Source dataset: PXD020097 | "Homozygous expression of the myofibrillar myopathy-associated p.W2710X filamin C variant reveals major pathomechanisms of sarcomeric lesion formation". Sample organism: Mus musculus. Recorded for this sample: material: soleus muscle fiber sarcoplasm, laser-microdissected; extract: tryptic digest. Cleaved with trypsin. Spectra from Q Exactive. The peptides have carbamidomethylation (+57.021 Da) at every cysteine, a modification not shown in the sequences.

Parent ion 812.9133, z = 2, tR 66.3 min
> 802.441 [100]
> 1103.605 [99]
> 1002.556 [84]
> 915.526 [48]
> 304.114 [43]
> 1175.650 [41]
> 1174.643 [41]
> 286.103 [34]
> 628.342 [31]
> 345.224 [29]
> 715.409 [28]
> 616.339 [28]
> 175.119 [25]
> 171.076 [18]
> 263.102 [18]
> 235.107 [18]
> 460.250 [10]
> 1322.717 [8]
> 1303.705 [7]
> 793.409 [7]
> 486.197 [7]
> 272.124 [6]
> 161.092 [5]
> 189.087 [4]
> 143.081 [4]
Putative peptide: STDFATSLSVK[+27.9949]DAVR
Posterior probability: 0.90
PTMs: formylation on K11 | Formula: C69H113N19O26 | Mass error: +1.0 ppm | Share of listed intensity explained: 92% | Bond coverage: 12 of 14 | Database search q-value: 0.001 | Protein: Titin (Ttn, A2ASS6) | Position in protein: 24383-24397 | Taxon: Mus musculus
Assignments: [(161.092, "a2"), (171.076, "b2-H2O"), (175.119, "y1"), (189.087, "b2"), (235.107, "DF-CO internal"), (263.102, "DF internal"), (272.124, "K[+27.9949]D internal"), (286.103, "b3-H2O"), (304.114, "b3"), (345.224, "y3"), (460.250, "y4"), (616.339, "y5"), (715.409, "y6"), (802.441, "y7"), (915.526, "y8"), (1002.556, "y9"), (1103.605, "y10"), (1174.643, "y11"), (1175.650, "y11 13C"), (1303.705, "y12-H2O")]